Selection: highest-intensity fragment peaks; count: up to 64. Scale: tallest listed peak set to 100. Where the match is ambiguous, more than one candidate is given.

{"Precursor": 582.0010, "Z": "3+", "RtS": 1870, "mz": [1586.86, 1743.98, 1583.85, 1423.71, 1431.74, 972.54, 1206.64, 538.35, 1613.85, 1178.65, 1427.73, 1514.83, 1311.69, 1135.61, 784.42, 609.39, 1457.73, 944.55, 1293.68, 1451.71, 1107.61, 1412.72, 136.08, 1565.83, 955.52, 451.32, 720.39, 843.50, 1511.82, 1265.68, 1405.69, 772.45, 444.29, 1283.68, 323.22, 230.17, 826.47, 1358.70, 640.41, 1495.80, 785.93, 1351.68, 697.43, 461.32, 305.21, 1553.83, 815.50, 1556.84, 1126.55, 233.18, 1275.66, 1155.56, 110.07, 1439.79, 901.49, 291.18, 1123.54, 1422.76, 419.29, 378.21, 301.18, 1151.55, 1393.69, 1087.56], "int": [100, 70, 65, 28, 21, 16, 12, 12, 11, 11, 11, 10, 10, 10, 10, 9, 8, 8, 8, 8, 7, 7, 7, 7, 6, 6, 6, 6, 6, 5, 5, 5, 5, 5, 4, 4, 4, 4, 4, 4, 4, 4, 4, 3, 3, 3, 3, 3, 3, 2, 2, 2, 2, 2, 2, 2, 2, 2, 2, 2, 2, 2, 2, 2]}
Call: [TMTpro]-RPVGEEYASK[TMTpro] [near certain, 99%]
Mods: a TMTpro tag on the N-terminus and a TMTpro tag on K10
Monoisotopic mass: 1742.9812 Da
From protein: Haloacid dehalogenase-like hydrolase domain-containing protein 3 (Hdhd3, A6J7V3)
Residues: 23-32
Precursor neutral mass: 1742.981 Da
Order taken from the database: P2-V3, G4-E5
Annotated peaks:
ion	m/z
y1	451.32
y2	538.35
y3	609.39
y4	772.45
y5	901.49
y7	1087.56
y9	1283.68
b1	461.32
b5	843.50
b6	972.54
b7	1135.61
b8	1206.64
b9	1293.68
y4-NH3++	378.21
y9-H2O	1265.68
b3-NH3	640.41
b4-NH3	697.43
b5-NH3	826.47
b6-NH3	955.52
b9-H2O	1275.66
a5	815.50
a6	944.55
a7	1107.61
a8	1178.65
precursor	1743.98
Imm-Y	136.08
cleaved tag	305.21

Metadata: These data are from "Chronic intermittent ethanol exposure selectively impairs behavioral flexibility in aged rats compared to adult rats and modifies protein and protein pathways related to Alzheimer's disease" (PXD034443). Organism of origin: Rattus norvegicus. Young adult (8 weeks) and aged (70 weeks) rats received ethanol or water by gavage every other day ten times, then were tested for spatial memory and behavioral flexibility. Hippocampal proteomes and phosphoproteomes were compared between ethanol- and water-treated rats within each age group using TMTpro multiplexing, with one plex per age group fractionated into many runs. Experimental condition: material: hippocampus; time: aged (70 weeks old at start); tmt mix: ethanol gavage and water gavage rats; fraction: 24. For digestion, trypsin was used. Data were collected on Q Exactive HF.